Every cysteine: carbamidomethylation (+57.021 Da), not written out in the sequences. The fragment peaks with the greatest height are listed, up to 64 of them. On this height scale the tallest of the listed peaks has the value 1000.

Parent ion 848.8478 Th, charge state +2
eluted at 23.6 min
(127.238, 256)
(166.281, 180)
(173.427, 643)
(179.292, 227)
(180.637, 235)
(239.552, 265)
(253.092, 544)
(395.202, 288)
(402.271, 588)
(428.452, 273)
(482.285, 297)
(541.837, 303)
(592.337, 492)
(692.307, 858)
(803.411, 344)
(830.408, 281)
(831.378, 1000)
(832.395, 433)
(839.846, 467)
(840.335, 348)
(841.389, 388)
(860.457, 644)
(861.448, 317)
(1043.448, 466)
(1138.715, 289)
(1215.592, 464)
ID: HDDGTQSDSENAGAHR (possible, 60%); or none of these (possible, 40%)
Peak labels:
- 253.092: b2
- 839.846: precursor-H2O²⁺
- 840.335: precursor-NH3²⁺
- 841.389: y8
- 1043.448: y10

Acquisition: Sampled organism(s): Homo sapiens. Sample details: strain: HEK293T; material: cells; genotype: 3x-FLAG empty vector; treatment: anti-FLAG pull-down; extract: anti-FLAG immunoprecipitation. For digestion, trypsin was used. Instrument used: Orbitrap Fusion. Fragmentation used: HCD.